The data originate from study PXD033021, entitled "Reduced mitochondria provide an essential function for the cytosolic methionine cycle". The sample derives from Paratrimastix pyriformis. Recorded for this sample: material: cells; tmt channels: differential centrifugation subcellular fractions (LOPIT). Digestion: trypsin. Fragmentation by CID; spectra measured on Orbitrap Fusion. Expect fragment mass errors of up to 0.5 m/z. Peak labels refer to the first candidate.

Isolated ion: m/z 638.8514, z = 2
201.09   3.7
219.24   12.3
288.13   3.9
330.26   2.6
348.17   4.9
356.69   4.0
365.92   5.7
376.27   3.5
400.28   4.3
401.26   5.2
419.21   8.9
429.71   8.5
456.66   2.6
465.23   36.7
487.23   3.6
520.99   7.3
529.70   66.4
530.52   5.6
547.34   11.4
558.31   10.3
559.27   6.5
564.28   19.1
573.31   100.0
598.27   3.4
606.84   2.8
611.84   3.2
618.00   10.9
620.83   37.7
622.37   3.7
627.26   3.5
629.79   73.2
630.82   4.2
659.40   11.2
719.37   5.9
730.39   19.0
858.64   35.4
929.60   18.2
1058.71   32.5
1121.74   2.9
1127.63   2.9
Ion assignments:
* 201.09 = y2-H2O
* 219.24 = y2
* 330.26 = y3-H2O
* 348.17 = y3
* 400.28 = b2
* 401.26 = y4-H2O
* 419.21 = y4
* 487.23 = b3
* 547.34 = y5
* 558.31 = b4
* 629.79 = prec-H2O^2
* 659.40 = b5
* 719.37 = y7
* 730.39 = b6
* 858.64 = b7
* 929.60 = b8
* 1058.71 = b9
* 1127.63 = b10-H2O
Assignment: [TMT6plex]-GLSATAQAESL - very high, 99%
PTMs: a TMT 6/10/11-plex tag on the N-terminus
Formula: C51[13C]4H94N13[15N]O20
Precursor mass error: +0.7 ppm
Bond coverage: 8 of 10
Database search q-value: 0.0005
Source protein: 40S ribosomal protein S3 (PAPYR_4798, A0ABQ8ULE9)
Protein's organism: Paratrimastix pyriformis
Precursor neutral mass: 1275.688 Da
Order not fixed by the main ion series: G1-L2, S10-L11